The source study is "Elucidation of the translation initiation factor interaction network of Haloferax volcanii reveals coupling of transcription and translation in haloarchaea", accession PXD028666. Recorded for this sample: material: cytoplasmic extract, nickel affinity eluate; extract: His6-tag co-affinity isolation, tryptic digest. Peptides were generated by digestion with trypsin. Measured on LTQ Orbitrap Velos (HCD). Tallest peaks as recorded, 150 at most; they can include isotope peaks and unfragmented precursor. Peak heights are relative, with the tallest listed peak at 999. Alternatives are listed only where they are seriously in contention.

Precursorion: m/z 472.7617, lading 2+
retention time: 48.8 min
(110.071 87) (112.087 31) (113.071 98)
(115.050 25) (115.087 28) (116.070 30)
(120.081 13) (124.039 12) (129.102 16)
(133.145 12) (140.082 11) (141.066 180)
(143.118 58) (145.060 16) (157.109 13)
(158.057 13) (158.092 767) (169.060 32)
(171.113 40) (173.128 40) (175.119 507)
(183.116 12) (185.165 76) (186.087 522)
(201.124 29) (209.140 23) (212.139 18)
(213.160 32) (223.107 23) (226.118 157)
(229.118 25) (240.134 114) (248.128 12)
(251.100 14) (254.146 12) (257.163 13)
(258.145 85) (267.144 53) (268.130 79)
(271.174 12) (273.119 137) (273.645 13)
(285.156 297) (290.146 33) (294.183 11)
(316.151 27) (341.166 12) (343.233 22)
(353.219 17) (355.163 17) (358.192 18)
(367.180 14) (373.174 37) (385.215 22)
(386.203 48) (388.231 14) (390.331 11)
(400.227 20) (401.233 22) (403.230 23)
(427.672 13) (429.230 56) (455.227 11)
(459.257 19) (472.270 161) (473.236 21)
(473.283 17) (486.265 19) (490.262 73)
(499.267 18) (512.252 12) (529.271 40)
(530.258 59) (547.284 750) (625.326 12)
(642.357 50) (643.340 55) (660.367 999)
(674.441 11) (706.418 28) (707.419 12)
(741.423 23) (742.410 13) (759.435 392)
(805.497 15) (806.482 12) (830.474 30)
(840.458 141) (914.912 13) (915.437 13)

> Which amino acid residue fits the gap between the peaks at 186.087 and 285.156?
The gap amounts to 99.069; the matching residue is valine (V) at residue mass 99.068.

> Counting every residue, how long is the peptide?
Residues: 9.

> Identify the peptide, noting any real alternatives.
NAVLGSLDR (near certain)

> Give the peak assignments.
112.087 → R-NH3 immonium
143.118 → internal-AV-CO
145.060 → internal-GS
157.109 → y_1-H2O+
158.092 → a_2+
169.060 → b_2-NH3+
171.113 → internal-AV
173.128 → internal-SL-CO
175.119 → y_1+
185.165 → internal-VL-CO
186.087 → b_2+
201.124 → internal-SL
213.160 → internal-VL
229.118 → internal-LD
240.134 → internal-LGS-H2O
257.163 → a_3+
258.145 → internal-LGS
267.144 → b_3-H2O+
268.130 → b_3-NH3+
273.119 → y_2-NH3+
285.156 → b_3+
290.146 → y_2+
316.151 → internal-SLD
373.174 → internal-GSLD
385.215 → y_3-H2O+
386.203 → y_3-NH3+
403.230 → y_3+
490.262 → y_4+
529.271 → y_5-H2O+
530.258 → y_5-NH3+
547.284 → y_5+
642.357 → y_6-H2O+
643.340 → y_6-NH3+
660.367 → y_6+
741.423 → y_7-H2O+
742.410 → y_7-NH3+
759.435 → y_7+
830.474 → y_8+